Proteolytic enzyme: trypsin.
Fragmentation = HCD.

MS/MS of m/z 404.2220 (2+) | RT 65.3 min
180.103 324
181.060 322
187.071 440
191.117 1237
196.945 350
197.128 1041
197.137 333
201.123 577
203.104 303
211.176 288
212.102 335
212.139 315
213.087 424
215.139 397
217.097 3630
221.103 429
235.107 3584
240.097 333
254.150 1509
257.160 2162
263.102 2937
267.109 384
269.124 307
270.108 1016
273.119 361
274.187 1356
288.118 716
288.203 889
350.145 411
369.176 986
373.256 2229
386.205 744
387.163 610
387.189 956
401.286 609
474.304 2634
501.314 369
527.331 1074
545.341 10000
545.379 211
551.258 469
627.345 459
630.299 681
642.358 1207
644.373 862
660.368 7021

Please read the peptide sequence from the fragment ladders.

Precursor neutral mass is 806.429 Da (m/z 404.2220, charge state 2+).

y fragments, read from the C-terminus, starting with one water and one proton (19.018):
y2 274.187: +255.169 = a gap that fits R + V (order open)
y3 373.256: +99.069 = V
y4 474.304: +101.048 = T
y5 545.341: +71.037 = A
y6 660.368: +115.027 = D
From the last y ion to the intact peptide (MH+): 147.07 = F

Partial sequence: FDATV<gap 255.169>.

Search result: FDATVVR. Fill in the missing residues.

- VR: calculated 255.170, observed 255.169
Its calculated mass is 806.429 Da, and the precursor gives 806.429.

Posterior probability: 99%
What each peak is: internal DA 187.071, internal TV 201.123, a2 235.107, y2-NH3 257.160, b2 263.102, internal DAT-H2O 270.108, y2 274.187, internal DAT 288.118, y3 373.256, internal DATV 387.189, y4 474.304, y5-H2O 527.331, y5 545.341, y6-H2O 642.358, y6 660.368